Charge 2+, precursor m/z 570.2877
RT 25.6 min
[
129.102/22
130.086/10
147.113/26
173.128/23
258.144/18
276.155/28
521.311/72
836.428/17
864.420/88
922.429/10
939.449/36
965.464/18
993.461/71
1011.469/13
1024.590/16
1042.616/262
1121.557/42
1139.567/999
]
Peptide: SLYRQSEEK (confidence 0.90)
Elemental formula: C48H78N14O18
Mass error: -0.9 ppm
Matched intensity: 77%
Cleavages seen: 3 of 8
Protein match: Liprin-alpha-3 (PPFIA3, O75145)
Position in protein: 338-346
Residues the ladder does not order: S1-L2, Y3-E7
Annotated peaks: 147.113 y1, 276.155 y2, 939.449 y7, 864.420 b7, 993.461 b8, 129.102 y1-18, 130.086 y1-17, 258.144 y2-18, 922.429 y7-17, 173.128 a2, 836.428 a7, 965.464 a8, 1139.567 p

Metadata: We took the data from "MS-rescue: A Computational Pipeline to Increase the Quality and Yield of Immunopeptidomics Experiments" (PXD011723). Source species: Homo sapiens. Immunopeptidomics of the Jurkat T-cell leukemia line, in which HLA class I peptides were isolated after cell lysis with different detergents at concentrations above or below their critical micelle concentration. The data serve to test a computational pipeline that refines peptide-spectrum assignment using the HLA allele binding specificities of the cell line. Sample details: strain: Jurkat; material: cells; health: T-cell acute lymphoblastic leukemia; treatment: lysis with sodium deoxycholate; dose: 0.25% (w/v); extract: HLA class I immunoprecipitation (W6/32); fraction: pooled even fractions. Prep note: protease digestion skipped. The measurements were made on Orbitrap Fusion Lumos.